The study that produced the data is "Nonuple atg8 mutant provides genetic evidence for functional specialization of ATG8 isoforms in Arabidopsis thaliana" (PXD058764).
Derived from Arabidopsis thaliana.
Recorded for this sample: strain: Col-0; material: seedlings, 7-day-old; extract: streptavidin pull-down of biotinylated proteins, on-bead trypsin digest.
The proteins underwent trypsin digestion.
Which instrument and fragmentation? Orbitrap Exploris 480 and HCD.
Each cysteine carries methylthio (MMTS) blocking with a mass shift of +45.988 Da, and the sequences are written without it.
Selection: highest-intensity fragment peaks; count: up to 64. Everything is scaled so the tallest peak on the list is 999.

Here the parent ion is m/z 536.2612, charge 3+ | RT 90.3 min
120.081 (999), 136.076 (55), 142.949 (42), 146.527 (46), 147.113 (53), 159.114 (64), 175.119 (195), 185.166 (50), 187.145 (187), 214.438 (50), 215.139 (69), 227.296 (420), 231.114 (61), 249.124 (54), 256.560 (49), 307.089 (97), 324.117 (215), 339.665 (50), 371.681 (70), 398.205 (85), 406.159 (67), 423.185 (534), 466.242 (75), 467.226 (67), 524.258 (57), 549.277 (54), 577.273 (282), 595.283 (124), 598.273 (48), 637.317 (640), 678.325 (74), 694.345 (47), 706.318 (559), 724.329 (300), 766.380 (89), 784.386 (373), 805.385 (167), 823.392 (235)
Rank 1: ESIHQEVFTLVCR (0.99)
Mods: only the fixed ones
Elemental formula: C69H111N19O21S2
Monoisotopic mass: 1605.7643 Da
Error: -1.6 ppm
Explained intensity: 80%
Bond coverage: 8 of 12
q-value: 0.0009
Precursor neutral mass: 1605.762 Da
Order not fixed by the main ion series: E1-H4, T9-L10
Identified fragments: 175.12 (y1) | 324.12 (y2) | 423.19 (y3) | 637.32 (y5) | 784.39 (y6) | 467.23 (b4) | 595.28 (b5) | 724.33 (b6) | 823.39 (b7) | 307.09 (y2-NH3) | 406.16 (y3-NH3) | 766.38 (y6-H2O) | 577.27 (b5-H2O) | 706.32 (b6-H2O) | 805.39 (b7-H2O) | 187.15 (TL-CO internal) | 215.14 (TL internal) | 231.11 (FT-H2O internal) | 249.12 (FT internal) | 466.24 (SIHQ internal) | 120.08 (Imm-F)